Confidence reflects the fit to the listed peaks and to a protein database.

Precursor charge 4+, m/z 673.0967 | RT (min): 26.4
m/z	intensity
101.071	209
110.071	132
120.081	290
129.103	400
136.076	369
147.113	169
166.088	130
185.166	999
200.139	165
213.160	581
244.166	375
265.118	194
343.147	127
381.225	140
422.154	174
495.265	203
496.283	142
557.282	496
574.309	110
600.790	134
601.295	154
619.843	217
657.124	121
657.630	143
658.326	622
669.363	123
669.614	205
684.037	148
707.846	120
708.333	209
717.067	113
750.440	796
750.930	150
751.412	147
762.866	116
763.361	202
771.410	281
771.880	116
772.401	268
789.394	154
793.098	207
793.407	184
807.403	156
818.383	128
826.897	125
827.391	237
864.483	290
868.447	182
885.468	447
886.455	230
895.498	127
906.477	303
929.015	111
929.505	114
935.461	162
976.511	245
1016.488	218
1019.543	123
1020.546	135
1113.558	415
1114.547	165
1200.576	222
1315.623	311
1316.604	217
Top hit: IVVM[Oxidation]KDGFIQQVDSPMNLYNHPK (confidence 0.99)
Mods: oxidation on M4
Backbone bonds with an ion: 16 of 22
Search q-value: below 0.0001
Protein match: ABC transporter (DEACI_4028, A0A8S0Y4S8)
Observed mass: 2688.358 Da
Residues whose order the peaks leave open: I1-V2, V3-F8
Assignments:
y1+: 147.113
y2+: 244.166
y3+: 381.225
y4+: 495.265
y5+: 658.326
y6+: 771.410
y7+: 885.468
y8+: 1016.488
y9+: 1113.558
y9++: 557.282
y10+: 1200.576
y10++: 600.790
y11+: 1315.623
y12++: 707.846
y13++: 771.880
b2+: 213.160
b8+: 906.477
b9+: 1019.543
b10++: 574.309
y1-H2O+: 129.103
y7-NH3+: 868.447
y13-H2O++: 762.866
y13-NH3++: 763.361
y14-H2O++: 826.897
y14-NH3++: 827.391
a2+: 185.166
internal-PMN: 343.147
imm. Q: 101.071
imm. H: 110.071
imm. F: 120.081
imm. Y: 136.076
y10++ M+1: 601.295
b9+ M+1: 1020.546

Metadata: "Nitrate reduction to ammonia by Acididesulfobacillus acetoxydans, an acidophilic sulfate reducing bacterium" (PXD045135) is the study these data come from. Origin (species): Acididesulfobacillus acetoxydans. Sample conditions: strain: DSM 29876; material: cells; medium: anoxic basal medium with glycerol and yeast extract; time: mid-exponential phase; treatment: nitrate as electron acceptor (20 mM nitrate). Protein cleavage by trypsin. Acquired on Orbitrap Exploris 480 with HCD.